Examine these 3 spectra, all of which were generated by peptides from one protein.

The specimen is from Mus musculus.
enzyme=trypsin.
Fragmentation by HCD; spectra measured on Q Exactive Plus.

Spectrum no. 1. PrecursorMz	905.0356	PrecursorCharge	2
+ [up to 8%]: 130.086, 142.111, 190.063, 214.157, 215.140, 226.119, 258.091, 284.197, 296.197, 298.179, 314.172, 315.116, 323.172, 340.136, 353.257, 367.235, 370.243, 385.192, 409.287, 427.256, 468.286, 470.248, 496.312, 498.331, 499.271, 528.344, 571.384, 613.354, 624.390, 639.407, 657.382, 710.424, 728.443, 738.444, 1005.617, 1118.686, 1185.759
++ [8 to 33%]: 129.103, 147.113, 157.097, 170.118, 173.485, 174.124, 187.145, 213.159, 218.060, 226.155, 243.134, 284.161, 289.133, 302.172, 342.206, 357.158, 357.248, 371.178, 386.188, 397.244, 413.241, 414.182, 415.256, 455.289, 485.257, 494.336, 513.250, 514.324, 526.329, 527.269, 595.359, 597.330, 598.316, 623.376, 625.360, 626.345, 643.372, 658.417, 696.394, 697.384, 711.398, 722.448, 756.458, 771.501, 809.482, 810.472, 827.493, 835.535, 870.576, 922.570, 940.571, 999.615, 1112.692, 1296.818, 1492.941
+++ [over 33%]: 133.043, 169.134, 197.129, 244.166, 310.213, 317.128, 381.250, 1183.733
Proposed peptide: VGC(cam)PVLALEVLSK(hib)IPK - fairly confident, 90%
Fragment annotation:
a(2)	129.10
y(1)-17	130.09
imm(C(cam))	133.04
y(1)	147.11
b(2)	157.10
y(2)-18	226.16
y(2)	244.17
internal VLA	284.20
a(3)	289.13
internal PVL	310.21
internal ALE	314.17
internal GC(cam)P	315.12
b(3)	317.13
internal LEV	342.21
internal C(cam)PV	357.16
y(3)	357.25
internal PVLA	381.25
a(4)	386.19
internal LSK(hib)-18	397.24
internal ALEV	413.24
b(4)	414.18
internal LSK(hib)	415.26
internal LALE	427.26
internal LEVL	455.29
internal C(cam)PVL	470.25
a(5)	485.26
internal PVLAL	494.34
b(5)	513.25
internal VLSK(hib)	514.32
internal LSK(hib)I	528.34
y(4)	571.38
internal PVLALE	623.38
y(5)	658.42
y(6)	771.50
y(7)	870.58
y(8)	999.62
y(9)	1112.69
y(10)	1183.73
y(11)	1296.82
y(13)	1492.94

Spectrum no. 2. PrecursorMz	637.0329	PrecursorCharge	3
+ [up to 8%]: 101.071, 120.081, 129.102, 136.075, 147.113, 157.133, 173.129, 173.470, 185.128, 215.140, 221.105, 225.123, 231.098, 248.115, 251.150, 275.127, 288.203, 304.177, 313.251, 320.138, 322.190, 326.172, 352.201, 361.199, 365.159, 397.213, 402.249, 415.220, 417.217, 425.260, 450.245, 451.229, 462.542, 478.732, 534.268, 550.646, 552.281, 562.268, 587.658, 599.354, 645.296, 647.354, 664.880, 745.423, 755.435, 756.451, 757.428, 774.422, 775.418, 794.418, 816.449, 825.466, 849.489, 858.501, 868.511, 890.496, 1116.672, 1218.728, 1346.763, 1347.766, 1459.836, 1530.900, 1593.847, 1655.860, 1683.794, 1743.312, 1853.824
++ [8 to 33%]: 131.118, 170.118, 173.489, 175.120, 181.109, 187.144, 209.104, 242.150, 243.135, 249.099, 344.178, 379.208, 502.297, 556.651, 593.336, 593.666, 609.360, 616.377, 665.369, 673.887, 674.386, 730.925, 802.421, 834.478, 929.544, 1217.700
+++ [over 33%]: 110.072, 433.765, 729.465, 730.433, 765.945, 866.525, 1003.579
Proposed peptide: IQHALETIHHLK(hib)NLR - fairly confident, 90%
Fragment annotation:
imm(Q)	101.07
imm(H)	110.07
internal AL-28	157.13
y(1)	175.12
internal HA-28	181.11
internal AL	185.13
internal TI-28	187.14
internal HA	209.10
internal TI	215.14
b(2)-17	225.12
internal ET	231.10
b(2)	242.15
internal LE	243.14
internal IH	251.15
internal HH	275.13
y(2)	288.20
internal HAL	322.19
internal TIH	352.20
b(3)-18	361.20
b(3)	379.21
b(7)^2+	397.21
y(3)	402.25
internal ALET	415.22
y(6)^2+	433.77
b(4)	450.25
internal HALE	451.23
y(7)^2+	502.30
y(13)^3+	556.65
y(4)-17	599.35
y(9)^2+	609.36
y(4)	616.38
b(11)^2+	647.35
y(10)-18^2+	664.88
y(10)-17^2+	665.37
y(10)^2+	673.89
y(10)^2+ isotope	674.39
y(5)	729.47
y(11)^2+	730.43
b(12)-18^2+	745.42
y(12)-17^2+	757.43
y(12)^2+	765.95
b(7)-18	775.42
y(13)-18^2+	825.47
y(13)^2+	834.48
y(6)-17	849.49
y(6)	866.53
y(7)	1003.58
y(8)	1116.67
y(9)	1217.70
y(10)	1346.76
y(10) isotope	1347.77
y(11)	1459.84
y(12)	1530.90

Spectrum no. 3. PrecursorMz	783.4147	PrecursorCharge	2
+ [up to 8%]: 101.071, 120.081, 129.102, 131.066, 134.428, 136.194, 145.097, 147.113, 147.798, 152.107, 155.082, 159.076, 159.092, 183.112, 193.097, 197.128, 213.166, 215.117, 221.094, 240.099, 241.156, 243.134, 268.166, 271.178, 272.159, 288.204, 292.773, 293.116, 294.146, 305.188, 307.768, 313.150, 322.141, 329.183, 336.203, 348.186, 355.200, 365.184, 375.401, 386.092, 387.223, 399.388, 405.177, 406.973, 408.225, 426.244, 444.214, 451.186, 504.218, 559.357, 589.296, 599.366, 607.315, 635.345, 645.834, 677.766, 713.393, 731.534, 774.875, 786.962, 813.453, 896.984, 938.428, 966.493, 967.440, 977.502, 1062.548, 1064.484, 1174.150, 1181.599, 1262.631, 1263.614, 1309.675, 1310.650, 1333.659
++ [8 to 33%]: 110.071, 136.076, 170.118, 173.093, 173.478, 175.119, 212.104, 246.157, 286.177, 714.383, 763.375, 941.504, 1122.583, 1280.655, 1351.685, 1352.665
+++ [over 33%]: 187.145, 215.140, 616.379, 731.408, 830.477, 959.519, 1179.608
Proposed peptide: TLATGYEVDGGK(hib)LR - fairly confident, 90%
Fragment annotation:
imm(Y)	136.08
internal AT-28	145.10
internal AT-18	155.08
internal TG	159.08
internal AT	173.09
y(1)	175.12
a(2)	187.15
internal GY-28	193.10
b(2)-18	197.13
b(2)	215.14
internal GY	221.09
b(3)-18	268.17
y(2)-17	271.18
internal GK(hib)	272.16
b(3)	286.18
y(2)	288.20
internal YE	293.12
internal TGY	322.14
internal GGK(hib)	329.18
b(4)	387.22
internal TGYE	451.19
y(4)	559.36
b(6)-18	589.30
b(6)	607.32
y(5)	616.38
y(6)-18	713.39
y(6)-17	714.38
y(6)	731.41
y(7)-17	813.45
y(7)	830.48
y(8)-18	941.50
y(8)	959.52
b(11)	1064.48
y(9)	1122.58
y(10)	1179.61
y(11)-18	1262.63
y(11)	1280.66
y(12)	1351.69

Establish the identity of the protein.
DmX-like protein 2 (Dmxl2, Q8BPN8).